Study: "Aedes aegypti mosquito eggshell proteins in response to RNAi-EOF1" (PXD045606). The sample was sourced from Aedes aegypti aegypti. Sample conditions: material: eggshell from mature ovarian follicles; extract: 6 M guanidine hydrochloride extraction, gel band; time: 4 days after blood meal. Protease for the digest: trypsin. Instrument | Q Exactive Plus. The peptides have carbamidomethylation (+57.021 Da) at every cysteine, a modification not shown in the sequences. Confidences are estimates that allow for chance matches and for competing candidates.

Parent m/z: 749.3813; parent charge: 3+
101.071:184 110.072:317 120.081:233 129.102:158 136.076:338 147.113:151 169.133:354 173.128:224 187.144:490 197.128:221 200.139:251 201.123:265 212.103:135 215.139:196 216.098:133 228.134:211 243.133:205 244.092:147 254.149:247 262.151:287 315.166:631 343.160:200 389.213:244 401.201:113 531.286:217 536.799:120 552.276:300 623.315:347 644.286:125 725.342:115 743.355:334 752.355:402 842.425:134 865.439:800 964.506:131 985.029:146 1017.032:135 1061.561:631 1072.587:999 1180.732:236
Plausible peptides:
1) ASLEDQVVQTNPVLEAYGNAK [99%]
Formula: C97H156N26O35; Precursor error: -0.3 ppm; Matched intensity: 71%; Bond coverage: 12 of 20; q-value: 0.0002; Measured neutral mass: 2245.122 Da; Order not shown by the fragments: A1-E4, D5-Q6, Q9-N11, G18-A20
Peaks accounted for: Imm-Q = 101.071 | y1-H2O = 129.102 | Imm-Y = 136.076 | y1 = 147.113 | int(PV-CO) = 169.133 | int(PV) = 197.128 | y2-H2O = 200.139 | y2-NH3 = 201.123 | int(NP) = 212.103 | int(LE-CO) = 215.139 | int(TN) = 216.098 | int(QV) = 228.134 | int(LE) = 243.133 | int(DQ) = 244.092 | b3-H2O = 254.149 | y3-NH3 = 315.166 | int(DQV) = 343.160 | y4 = 389.213 | b4 = 401.201 | y10²⁺ = 531.286 | y5 = 552.276 | y6 = 623.315 | b6 = 644.286 | b7-H2O = 725.342 | b7 = 743.355 | y7 = 752.355 | b8 = 842.425 | y8 = 865.439 | y9 = 964.506 | y10 = 1061.561